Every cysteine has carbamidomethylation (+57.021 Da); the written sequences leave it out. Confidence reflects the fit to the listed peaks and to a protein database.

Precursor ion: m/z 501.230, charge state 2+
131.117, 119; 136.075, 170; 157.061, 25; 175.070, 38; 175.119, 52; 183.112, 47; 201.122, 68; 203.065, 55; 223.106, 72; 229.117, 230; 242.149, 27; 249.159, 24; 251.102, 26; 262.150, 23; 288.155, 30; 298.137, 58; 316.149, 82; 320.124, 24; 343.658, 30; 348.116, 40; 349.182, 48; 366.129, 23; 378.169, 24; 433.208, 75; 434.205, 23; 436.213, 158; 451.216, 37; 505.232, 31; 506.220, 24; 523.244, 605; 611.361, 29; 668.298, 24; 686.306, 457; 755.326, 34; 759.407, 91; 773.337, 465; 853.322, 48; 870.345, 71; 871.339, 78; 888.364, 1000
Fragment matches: y1 +R 175.12, y2 +S 262.15, y3 +S 349.18, y4 +S 436.21, y5 +S 523.24, y6 +Y 686.31, y6++ 343.66, y7 +S 773.34, y8 +N(+0.98) 888.36, b2 +LN(+0.98) 229.12, b3 +S 316.15, y5-H2O 505.23, y5-NH3 506.22, y6-H2O 668.30, y7-H2O 755.33, y7-H2O++ 378.17, y8-NH3 871.34, b3-H2O 298.14, a2 201.12, a3 288.16, internal SS-H2O 157.06, internal SS 175.07, internal N(+0.98)S 203.07, internal SY-CO 223.11, internal SY 251.10, internal N(+0.98)SY-H2O 348.12, internal N(+0.98)SY 366.13, imm. Y 136.08
What it could be:
1. LN(+0.98)SYSSSSR [99%]
Molecular formula: C40H64N12O18
Monoisotopic mass: 1000.4462 Da
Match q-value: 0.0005
Protein match: Zinc metalloproteinase nas-34 (hch-1, Q21059)
Location: 171-179

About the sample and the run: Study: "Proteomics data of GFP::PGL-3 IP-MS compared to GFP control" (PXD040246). The sample under study is from Caenorhabditis elegans. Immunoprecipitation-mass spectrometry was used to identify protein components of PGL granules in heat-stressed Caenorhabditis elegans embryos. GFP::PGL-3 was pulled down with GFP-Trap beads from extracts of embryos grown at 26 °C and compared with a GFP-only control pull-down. Recorded for this sample: material: embryos; treatment: heat stress (26 °C); extract: GFP-Trap immunoprecipitation. The peptides come from proteins digested with trypsin. Fragment spectra were generated by HCD and measured on Orbitrap Exploris 480.